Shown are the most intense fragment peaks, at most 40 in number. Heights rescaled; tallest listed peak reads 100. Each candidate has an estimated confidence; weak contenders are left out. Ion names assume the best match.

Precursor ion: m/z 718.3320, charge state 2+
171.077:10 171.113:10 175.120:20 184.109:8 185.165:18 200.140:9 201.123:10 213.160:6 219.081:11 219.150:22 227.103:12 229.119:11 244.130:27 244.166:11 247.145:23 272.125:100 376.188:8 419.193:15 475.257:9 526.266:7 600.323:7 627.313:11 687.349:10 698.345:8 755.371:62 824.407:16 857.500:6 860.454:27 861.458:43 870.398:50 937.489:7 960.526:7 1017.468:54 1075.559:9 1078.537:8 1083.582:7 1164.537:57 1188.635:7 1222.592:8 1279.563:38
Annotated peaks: 175.120 -> y1; 526.266 -> y4; 627.313 -> y5; 698.345 -> y6; 755.371 -> y7; 870.398 -> y8; 1017.468 -> y9; 1164.537 -> y10; 1279.563 -> y11; 272.125 -> b2; 419.193 -> b3; 244.130 -> a2
Putative peptide: (cam)-VDFFDGATSTYR 85%
Mods: carbamidomethylation on the N-terminus | Formula: C64H90N16O22 | Calculated monoisotopic mass: 1434.6416 Da | Error: +5.5 ppm | Explained intensity: 57% | Backbone bonds with an ion: 9 of 11 | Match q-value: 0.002 | Neutral mass: 1434.649 Da | Order not shown by the fragments: S9-Y11

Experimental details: The sample is from Bombyx mori. Enzymatic digestion was performed using trypsin. The instrument was Orbitrap Exploris 480, and the fragmentation method was HCD.